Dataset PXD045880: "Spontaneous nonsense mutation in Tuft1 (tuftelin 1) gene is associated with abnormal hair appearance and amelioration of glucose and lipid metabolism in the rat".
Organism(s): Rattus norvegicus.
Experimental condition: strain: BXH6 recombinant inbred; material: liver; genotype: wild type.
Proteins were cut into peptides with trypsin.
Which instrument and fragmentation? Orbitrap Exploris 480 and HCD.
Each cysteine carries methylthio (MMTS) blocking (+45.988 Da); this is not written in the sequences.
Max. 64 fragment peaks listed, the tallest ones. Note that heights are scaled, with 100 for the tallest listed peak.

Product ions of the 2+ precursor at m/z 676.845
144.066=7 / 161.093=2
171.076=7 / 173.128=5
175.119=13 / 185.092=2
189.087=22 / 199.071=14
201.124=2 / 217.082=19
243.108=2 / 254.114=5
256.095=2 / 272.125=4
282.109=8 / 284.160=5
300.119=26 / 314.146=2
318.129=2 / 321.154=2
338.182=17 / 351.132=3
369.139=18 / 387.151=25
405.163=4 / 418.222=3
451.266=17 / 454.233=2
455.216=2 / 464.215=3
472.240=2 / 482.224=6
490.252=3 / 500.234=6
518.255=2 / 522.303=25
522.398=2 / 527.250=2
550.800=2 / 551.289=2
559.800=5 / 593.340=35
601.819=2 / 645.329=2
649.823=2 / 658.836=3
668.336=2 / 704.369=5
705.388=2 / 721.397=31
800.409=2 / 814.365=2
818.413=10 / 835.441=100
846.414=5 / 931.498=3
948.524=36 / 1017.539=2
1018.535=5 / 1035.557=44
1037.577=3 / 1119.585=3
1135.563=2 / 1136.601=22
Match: DTTSLNQAALYR - confident
Modifications: none
Calculated monoisotopic mass: 1351.6732 Da
Intensity explained: 82%
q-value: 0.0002
Protein: Peroxisomal multifunctional enzyme type 2 (Hsd17b4, P97852)
Protein positions: 494-505
Species: Rattus norvegicus
Precursor neutral mass: 1351.675 Da
Fragment matches: int SL-CO 173.128, y1 175.119, a2 189.087, b2-H2O 199.071, int SL 201.124, b2 217.082, int NQ 243.108, b3-H2O 300.119, int NQA 314.146, b3 318.129, y2-NH3 321.154, y2 338.182, b4-H2O 387.151, b4 405.163, y7^2 418.222, y3 451.266, b5-H2O 500.234, y4 522.303, y10-H2O^2 559.800, y5 593.340, prec-NH3^2 668.336, y6-NH3 704.369, y6 721.397, b8-NH3 814.365, y7-NH3 818.413, y7 835.441, y8-NH3 931.498, y8 948.524, y9-H2O 1017.539, y9-NH3 1018.535, y9 1035.557, y10-NH3 1119.585, y10 1136.601